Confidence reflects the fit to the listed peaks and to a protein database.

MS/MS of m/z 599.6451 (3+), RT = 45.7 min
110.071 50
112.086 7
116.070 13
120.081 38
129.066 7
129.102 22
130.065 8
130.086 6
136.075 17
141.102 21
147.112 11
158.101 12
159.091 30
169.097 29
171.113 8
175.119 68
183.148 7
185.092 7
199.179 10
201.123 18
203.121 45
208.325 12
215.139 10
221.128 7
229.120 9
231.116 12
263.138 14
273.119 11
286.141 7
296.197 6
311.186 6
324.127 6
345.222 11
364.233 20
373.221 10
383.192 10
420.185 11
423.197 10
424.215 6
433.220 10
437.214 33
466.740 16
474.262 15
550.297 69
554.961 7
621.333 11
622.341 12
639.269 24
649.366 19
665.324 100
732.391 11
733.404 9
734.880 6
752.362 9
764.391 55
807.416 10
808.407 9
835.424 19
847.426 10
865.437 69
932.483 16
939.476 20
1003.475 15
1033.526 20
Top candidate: LIHGEVTDPAVDIFDR (confidence 99%)
Formula: C80H125N21O26; Calculated mass: 1795.9105 Da; Intensity explained: 65%; Backbone bonds with an ion: 9 of 15; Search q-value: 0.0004; Observed mass: 1795.913 Da; Specificity: one end was not made by the enzyme; Residues the ladder does not order: L1-H3, G4-E5, T7-D8, D12-I13, F14-D15
Identified fragments: immonium H 110.071, immonium R-NH3 112.086, immonium F 120.081, int(PA-CO) 141.102, int(PA) 169.097, int(AV) 171.113, y1 175.119, a2 199.179, int(VT) 201.123, int(EV) 229.120, y2-NH3 273.119, int(GEV) 286.141, int(HGE) 324.127, b3 364.233, int(DPAV) 383.192, y3-NH3 420.185, int(HGEV) 423.197, b8-H2O(2+) 424.215, b8(2+) 433.220, y3 437.214, y8(2+) 466.740, b5 550.297, b6 649.366, y5 665.324, b7-H2O 732.391, y6 764.391, y7 835.424, b8-H2O 847.426, b8 865.437, y8 932.483, b10 1033.526

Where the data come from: Cleaved with trypsin. Note that the data were acquired on Q Exactive with HCD fragmentation.